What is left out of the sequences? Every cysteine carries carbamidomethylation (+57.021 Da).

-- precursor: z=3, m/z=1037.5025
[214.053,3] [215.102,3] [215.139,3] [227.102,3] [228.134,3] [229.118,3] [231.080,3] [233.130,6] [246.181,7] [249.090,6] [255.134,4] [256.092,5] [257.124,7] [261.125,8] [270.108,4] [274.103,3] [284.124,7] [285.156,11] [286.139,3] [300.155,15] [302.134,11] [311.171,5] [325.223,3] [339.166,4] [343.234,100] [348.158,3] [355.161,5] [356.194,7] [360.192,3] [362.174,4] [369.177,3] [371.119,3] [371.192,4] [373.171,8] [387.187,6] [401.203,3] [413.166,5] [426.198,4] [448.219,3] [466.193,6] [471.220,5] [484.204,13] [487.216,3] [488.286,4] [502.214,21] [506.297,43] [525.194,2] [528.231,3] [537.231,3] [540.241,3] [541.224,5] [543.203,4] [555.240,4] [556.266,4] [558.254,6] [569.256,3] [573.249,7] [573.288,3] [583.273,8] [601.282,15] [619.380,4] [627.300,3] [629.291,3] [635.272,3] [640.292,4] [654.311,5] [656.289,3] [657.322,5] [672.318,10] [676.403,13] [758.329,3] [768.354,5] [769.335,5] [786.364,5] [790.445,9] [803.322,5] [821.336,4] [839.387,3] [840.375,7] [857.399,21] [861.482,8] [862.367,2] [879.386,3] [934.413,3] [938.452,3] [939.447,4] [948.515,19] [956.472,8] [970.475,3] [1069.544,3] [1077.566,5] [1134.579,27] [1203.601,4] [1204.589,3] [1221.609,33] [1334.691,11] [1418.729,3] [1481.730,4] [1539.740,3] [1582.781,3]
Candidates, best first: {"AEVSDVANAVLDGTDATM(+15.99)LSGESANGLYPVK": 0.99}
Elemental formula: C131H212N34O51S
Precursor error: +3.1 ppm
Matched intensity: 78%
Bonds covered: 23 of 30
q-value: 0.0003
Peaks accounted for:
215.102,internal DV
229.118,internal EV
231.080,internal TM(+15.99)-H2O
233.130,internal M(+15.99)L-CO
246.181,y2+
249.090,internal TM(+15.99)
256.092,internal DGT-H2O
257.124,internal ANA
261.125,internal M(+15.99)L
274.103,internal DGT
284.124,internal VSD-H2O
285.156,internal VAN
286.139,internal DVA
300.155,b3+
302.134,internal VSD
325.223,y3-H2O+
343.234,y3+
348.158,internal M(+15.99)LS
356.194,internal VANA
360.192,internal YPV
362.174,internal TM(+15.99)L
369.177,b4-H2O+
373.171,internal SDVA
387.187,b4+
401.203,internal VSDV
448.219,internal NGLY
484.204,b5-H2O+
488.286,y4-H2O+
502.214,b5+
506.297,y4+
573.288,a6+
583.273,b6-H2O+
601.282,b6+
619.380,y5+
654.311,b7-H2O+
672.318,b7+
676.403,y6+
768.354,b8-H2O+
769.335,b8-NH3+
786.364,b8+
790.445,y7+
839.387,b9-H2O+
840.375,b9-NH3+
857.399,b9+
861.482,y8+
938.452,b10-H2O+
939.447,b10-NH3+
948.515,y9+
956.472,b10+
1069.544,b11+
1077.566,y10+
1134.579,y11+
1203.601,y12-H2O+
1204.589,y12-NH3+
1221.609,y12+
1334.691,y13+
1481.730,y14+
1582.781,y15+

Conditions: Digestion was done with trypsin. Acquisition: HCD on Q Exactive.